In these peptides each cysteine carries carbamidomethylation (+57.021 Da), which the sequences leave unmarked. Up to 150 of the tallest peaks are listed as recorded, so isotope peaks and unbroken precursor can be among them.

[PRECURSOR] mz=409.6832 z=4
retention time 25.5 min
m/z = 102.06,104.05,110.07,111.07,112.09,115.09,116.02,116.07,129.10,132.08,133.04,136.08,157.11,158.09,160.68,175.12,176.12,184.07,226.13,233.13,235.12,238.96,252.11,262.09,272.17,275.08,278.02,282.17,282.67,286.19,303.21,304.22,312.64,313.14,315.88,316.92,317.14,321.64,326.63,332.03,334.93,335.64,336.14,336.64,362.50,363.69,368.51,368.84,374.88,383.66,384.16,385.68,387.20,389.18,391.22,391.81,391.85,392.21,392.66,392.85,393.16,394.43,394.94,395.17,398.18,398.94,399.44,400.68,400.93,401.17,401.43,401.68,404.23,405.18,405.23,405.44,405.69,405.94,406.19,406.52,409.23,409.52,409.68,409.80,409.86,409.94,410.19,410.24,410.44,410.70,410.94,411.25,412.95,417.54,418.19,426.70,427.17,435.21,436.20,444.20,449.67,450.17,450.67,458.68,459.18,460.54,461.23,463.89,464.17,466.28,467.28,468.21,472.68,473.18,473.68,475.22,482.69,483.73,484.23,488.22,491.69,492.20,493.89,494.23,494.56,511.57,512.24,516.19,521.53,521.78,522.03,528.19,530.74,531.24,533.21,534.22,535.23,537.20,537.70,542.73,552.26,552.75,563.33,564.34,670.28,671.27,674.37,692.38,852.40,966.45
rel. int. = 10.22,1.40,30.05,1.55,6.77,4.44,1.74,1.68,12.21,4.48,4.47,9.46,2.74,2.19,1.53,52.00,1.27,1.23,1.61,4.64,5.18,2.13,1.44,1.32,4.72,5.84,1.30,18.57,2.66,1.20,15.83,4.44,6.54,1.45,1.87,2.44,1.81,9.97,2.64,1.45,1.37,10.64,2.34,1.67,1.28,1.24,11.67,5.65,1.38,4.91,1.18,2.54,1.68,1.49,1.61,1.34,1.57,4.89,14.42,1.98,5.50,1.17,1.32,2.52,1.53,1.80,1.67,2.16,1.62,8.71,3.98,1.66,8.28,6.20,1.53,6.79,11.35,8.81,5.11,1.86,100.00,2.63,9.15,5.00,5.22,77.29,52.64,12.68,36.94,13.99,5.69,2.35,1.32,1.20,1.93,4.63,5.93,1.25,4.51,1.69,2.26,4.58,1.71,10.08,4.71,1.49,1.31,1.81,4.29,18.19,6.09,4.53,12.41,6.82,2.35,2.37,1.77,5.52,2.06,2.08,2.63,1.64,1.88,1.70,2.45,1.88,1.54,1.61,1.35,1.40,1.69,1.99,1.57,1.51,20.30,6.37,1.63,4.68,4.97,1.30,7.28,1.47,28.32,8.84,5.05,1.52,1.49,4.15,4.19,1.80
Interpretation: RCTDHNCEPYKR - very strong, 99%
Modified residues: only the fixed ones
Explained intensity: 42%
Cleavages seen: 10 of 11
Protein match: Zona pellucida-binding protein 1 (ZPBP, Q9BS86)
Location: 247-258
Species: Homo sapiens
Measured neutral mass: 1634.704 Da
Order not shown by the fragments: R1-C2
Annotation:
175.12: y1
110.07: H immonium
563.33: y4
533.21: b4
282.17: y4²⁺
466.28: y3
303.21: y2
392.66: b6²⁺
472.68: b7²⁺
368.51: y8³⁺
335.64: b5²⁺
102.06: E immonium
136.08: Y immonium
409.68: parent⁴⁺
564.34: y4 M+1
552.26: y8²⁺
473.18: b7²⁺ M+1
112.09: R-NH3 immonium
534.22: b4 M+1
405.18: parent-H2O⁴⁺
467.28: y3 M+1
275.08: int. NC
368.84: y8³⁺ M+1
483.73: y7²⁺
393.16: b6²⁺ M+1
670.28: b5
537.70: b8²⁺ M+1
383.66: b6-H2O²⁺
537.20: b8²⁺
426.70: y6²⁺
133.04: C(cam) immonium
304.22: y2 M+1
852.40: y6
692.38: y5
157.11: y1-H2O
282.67: y4²⁺ M+1
326.63: b5-H2O²⁺
475.22: y7-NH3²⁺
473.68: b7²⁺ M+2
336.14: b5²⁺ M+1
158.09: y1-NH3
484.23: y7²⁺ M+1
528.19: b8-H2O²⁺
418.19: b3
317.14: b2
966.45: y7
336.64: b5²⁺ M+2
516.19: b4-NH3
111.07: H immonium M+1
252.11: int. HN
262.09: int. CT
176.12: y1 M+1
286.19: y2-NH3
384.16: b6-H2O²⁺ M+1

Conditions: Derived from Homo sapiens. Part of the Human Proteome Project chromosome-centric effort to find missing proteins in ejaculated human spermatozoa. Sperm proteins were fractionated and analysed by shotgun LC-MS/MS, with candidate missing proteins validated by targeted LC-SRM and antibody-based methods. Experimental condition: material: ejaculated spermatozoa. Protein cleavage by trypsin. Fragment ions were generated by HCD.